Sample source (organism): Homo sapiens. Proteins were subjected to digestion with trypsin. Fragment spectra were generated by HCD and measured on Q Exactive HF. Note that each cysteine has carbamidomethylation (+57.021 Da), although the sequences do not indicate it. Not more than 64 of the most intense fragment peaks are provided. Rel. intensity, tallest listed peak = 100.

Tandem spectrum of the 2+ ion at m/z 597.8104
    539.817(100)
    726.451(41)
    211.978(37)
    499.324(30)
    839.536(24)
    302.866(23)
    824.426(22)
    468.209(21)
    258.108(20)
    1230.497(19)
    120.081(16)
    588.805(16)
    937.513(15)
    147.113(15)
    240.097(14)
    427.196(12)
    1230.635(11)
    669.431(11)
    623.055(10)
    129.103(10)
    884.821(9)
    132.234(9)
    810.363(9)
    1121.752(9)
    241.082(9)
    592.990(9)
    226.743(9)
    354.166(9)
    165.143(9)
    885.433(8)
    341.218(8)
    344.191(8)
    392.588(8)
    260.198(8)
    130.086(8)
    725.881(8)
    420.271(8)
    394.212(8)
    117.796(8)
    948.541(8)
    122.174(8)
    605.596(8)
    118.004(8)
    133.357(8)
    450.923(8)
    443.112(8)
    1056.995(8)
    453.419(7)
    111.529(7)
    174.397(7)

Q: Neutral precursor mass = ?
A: 1193.606 Da, the result of (m/z minus 1.00728) times 2.

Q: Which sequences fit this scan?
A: QELGGLGIS(ph)IK - 99%

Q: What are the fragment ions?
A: y8-H3PO4 at 726.451, y5-H3PO4 at 499.324, y9-H3PO4 at 839.536, y8 at 824.426, b5-NH3 at 468.209, b2 at 258.108, precursor-H2O²⁺ at 588.805, y9 at 937.513, y1 at 147.113, b2-H2O at 240.097, y3 at 427.196, y7-H3PO4 at 669.431, y1-H2O at 129.103, b2-NH3 at 241.082, b3-NH3 at 354.166, internal-LGGL at 341.218, y2 at 260.198, y1-NH3 at 130.086, y9-H3PO4²⁺ at 420.271

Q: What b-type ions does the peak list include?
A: b2.